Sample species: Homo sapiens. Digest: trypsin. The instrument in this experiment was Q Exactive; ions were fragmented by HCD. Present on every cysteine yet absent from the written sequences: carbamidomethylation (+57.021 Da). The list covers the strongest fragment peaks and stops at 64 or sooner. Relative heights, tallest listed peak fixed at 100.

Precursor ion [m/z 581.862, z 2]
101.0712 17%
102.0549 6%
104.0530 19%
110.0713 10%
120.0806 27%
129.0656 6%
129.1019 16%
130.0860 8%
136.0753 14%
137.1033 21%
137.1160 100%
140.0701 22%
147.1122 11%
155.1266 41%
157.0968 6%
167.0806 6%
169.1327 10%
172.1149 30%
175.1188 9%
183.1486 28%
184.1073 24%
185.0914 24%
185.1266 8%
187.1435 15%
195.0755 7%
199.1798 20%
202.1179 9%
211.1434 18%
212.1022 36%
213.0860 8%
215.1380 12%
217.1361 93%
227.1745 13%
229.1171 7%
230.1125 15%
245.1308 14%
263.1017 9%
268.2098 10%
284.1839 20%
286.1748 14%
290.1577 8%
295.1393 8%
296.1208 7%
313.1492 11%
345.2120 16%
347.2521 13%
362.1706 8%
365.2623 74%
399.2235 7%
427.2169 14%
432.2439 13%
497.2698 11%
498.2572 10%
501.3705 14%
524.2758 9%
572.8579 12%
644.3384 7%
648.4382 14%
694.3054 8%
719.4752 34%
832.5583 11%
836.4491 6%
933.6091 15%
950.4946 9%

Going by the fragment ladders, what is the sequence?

Converting the precursor at m/z 581.862 (2+) to neutral mass gives 1161.709 Da.

Series: y; read from: C-terminus; start: water plus a proton (19.018):
y1 155.1266: +136.1088 = K(+8.01)
y2 268.2098: +113.0832 = L/I
y3 365.2623: +97.0525 = P
y4 501.3705: +136.1082 = K(+8.01)
y5 648.4382: +147.0677 = F
y6 719.4752: +71.0370 = A
y7 832.5583: +113.0831 = L/I
y8 933.6091: +101.0508 = T
Intact peptide (MH+) less the final y ion: 229.11 = maybe Q + T; order not shown

That gives [gap 229.11]TLAFK(+8)PLK(+8); these steps do not settle the rest. Read L as L or I.

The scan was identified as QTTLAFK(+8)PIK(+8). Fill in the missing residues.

229.11: QT, 229.106 by calculation
The peptide's calculated mass is 1161.709 Da.

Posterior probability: 0.99
Ions assigned: 101.0712 a1; 120.0806 imm. F; 137.1160 y1-H2O; 155.1266 y1; 202.1179 a2; 212.1022 b2-H2O; 213.0860 b2-NH3; 230.1125 b2; 268.2098 y2; 286.1748 int TLA; 313.1492 b3-H2O; 347.2521 y3-H2O; 365.2623 y3; 427.2169 b4-NH3; 497.2698 b5-H2O; 498.2572 b5-NH3; 501.3705 y4; 572.8579 p-H2O++; 644.3384 b6-H2O; 648.4382 y5; 719.4752 y6; 832.5583 y7; 933.6091 y8